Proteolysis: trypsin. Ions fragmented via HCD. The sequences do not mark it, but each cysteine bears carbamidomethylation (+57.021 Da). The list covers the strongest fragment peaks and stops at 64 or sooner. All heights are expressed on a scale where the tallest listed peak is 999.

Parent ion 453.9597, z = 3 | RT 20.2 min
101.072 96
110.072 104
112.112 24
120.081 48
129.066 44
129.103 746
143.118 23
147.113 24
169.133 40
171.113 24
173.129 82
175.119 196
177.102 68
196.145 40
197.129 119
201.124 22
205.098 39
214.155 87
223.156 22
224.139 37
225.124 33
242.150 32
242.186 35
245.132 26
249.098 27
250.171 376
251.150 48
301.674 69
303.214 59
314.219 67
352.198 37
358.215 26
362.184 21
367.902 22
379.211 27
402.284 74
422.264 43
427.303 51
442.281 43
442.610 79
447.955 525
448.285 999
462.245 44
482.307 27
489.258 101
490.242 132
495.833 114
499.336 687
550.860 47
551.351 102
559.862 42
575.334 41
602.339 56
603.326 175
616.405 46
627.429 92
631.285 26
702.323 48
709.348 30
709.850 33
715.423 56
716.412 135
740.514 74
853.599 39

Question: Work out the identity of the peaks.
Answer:
* 175.119 = y1 +R
* 303.214 = y2 +K
* 402.284 = y3 +V
* 499.336 = y4 +P
* 250.171 = y4(2+)
* 627.429 = y5 +K
* 314.219 = y5(2+)
* 740.514 = y6 +L
* 853.599 = y7 +L
* 427.303 = y7(2+)
* 495.833 = y8(2+) +H
* 559.862 = y9(2+) +Q
* 616.405 = y10(2+) +L
* 242.150 = b2 +QL
* 482.307 = y4-17
* 551.351 = y9-17(2+)
* 224.139 = b2-18
* 225.124 = b2-17
* 352.198 = b3-18
* 489.258 = b4-18
* 490.242 = b4-17
* 245.132 = b4-18(2+)
* 602.339 = b5-18
* 603.326 = b5-17
* 301.674 = b5-18(2+)
* 715.423 = b6-18
* 716.412 = b6-17
* 358.215 = b6-18(2+)
* 422.264 = b7-18(2+)
* 101.072 = a1
* 214.155 = a2
* 447.955 = p-18(3+)
* 448.285 = p-17(3+)
* 169.133 = internal PV-28
* 197.129 = internal PV
* 223.156 = internal HL-28
* 242.186 = internal LK
* 251.150 = internal HL
* 379.211 = internal LQH
* 110.072 = immonium H

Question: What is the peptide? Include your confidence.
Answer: QLQHLLKPVKR [almost certain, 99%]

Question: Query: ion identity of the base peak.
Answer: At m/z 448.285 the ion is p-17(3+), which denotes the whole peptide after loss of ammonia.

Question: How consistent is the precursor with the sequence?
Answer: m/z (calc) = 453.9576; error = +4.6 ppm.